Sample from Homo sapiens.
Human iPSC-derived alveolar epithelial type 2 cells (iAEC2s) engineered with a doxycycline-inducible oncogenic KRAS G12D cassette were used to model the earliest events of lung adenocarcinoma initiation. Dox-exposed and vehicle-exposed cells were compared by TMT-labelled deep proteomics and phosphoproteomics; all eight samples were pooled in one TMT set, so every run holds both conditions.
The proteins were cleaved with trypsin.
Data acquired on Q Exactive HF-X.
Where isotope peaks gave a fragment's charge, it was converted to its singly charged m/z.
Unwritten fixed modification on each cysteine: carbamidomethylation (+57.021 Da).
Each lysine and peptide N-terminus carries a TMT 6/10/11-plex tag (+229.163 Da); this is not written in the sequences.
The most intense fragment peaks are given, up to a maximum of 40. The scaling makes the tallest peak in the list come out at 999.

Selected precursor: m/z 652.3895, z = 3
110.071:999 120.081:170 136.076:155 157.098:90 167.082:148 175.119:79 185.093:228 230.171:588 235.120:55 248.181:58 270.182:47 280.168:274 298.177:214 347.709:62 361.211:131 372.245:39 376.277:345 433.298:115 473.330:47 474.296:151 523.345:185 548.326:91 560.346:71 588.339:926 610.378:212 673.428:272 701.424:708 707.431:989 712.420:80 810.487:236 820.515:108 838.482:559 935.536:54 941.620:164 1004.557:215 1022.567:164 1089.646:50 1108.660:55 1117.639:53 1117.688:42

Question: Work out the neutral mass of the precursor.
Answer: 1954.147 Da, from (m/z − 1.00728) × 3.

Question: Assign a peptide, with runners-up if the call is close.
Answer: MLNIHPSLLPSFK, confident

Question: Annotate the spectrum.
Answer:
376.28  y(1)
523.35  y(2)
610.38  y(3)
707.43  y(4)
820.52  y(5)
1117.69  y(8)
361.21  b(1)
474.30  b(2)
588.34  b(3)
701.42  b(4)
838.48  b(5)
935.54  b(6)
1022.57  b(7)
1004.56  b(7)-H2O
1117.64  b(8)-H2O
560.35  a(3)
673.43  a(4)
810.49  a(5)
157.10  int. PS-CO
167.08  int. PS-H2O
185.09  int. PS
235.12  int. HP
280.17  int. PSL-H2O
298.18  int. PSL
110.07  imm H
120.08  imm F
230.17  intact tag